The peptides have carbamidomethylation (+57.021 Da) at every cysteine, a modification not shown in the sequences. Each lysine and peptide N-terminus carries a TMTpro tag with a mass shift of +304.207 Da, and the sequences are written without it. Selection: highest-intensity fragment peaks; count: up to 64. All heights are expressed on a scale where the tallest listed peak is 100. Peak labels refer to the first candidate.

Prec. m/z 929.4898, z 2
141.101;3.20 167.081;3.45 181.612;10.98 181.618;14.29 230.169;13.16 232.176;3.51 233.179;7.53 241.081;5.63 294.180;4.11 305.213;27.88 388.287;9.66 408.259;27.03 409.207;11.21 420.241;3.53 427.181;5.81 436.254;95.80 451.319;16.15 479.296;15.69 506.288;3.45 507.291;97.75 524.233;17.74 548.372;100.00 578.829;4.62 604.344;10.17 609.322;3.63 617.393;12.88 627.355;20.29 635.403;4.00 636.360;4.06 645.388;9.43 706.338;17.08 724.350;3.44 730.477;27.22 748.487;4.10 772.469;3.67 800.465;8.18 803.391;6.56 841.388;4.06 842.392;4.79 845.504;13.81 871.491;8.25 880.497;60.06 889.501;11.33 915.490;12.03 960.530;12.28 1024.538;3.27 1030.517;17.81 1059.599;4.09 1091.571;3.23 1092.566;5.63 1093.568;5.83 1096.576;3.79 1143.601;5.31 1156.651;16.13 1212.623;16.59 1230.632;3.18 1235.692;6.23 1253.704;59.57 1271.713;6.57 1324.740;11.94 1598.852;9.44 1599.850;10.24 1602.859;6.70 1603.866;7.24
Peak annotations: {"451.319": "y1 +K", "548.372": "y2 +P", "436.254": "b1 +M", "507.291": "b2 +A", "604.344": "b3 +P", "800.465": "b5 +PV", "915.490": "b6 +D", "1030.517": "b7 +D", "1143.601": "b8 +L", "617.393": "y3-H3PO4", "730.477": "y4-H3PO4", "845.504": "y5-H3PO4", "960.530": "y6-H3PO4", "1059.599": "y7-H3PO4", "1156.651": "y8-H3PO4", "578.829": "y8-H3PO4 2+", "1253.704": "y9-H3PO4", "627.355": "y9-H3PO4 2+", "1324.740": "y10-H3PO4", "1212.623": "b9-H3PO4", "408.259": "a1", "479.296": "a2", "772.469": "a5", "880.497": "precursor-H3PO4 2+", "294.180": "int(PPV)", "409.207": "int(PPVD)", "427.181": "int(PVDD)", "524.233": "int(PPVDD)", "305.213": "whole tag"}
Candidates: {"MAPPVDDLS(+79.97)PK": "99%"}
Formula: C67[13C]14H135N14[15N]4O26PS
Theoretical neutral mass: 1856.9604 Da
Share of listed intensity explained: 76%
Bonds covered: 9 of 10
Protein's organism: Homo sapiens
Measured neutral mass: 1856.965 Da
Order not shown by the fragments: P4-V5

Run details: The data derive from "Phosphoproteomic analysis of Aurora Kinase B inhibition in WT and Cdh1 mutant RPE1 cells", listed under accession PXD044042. The specimen is from Homo sapiens. Sample conditions: strain: RPE1; material: cells; tmt mix: wild type and Cdh1 mutant, barasertib and untreated. The digestion used trypsin. Acquisition details: instrument Orbitrap Eclipse, fragmentation HCD.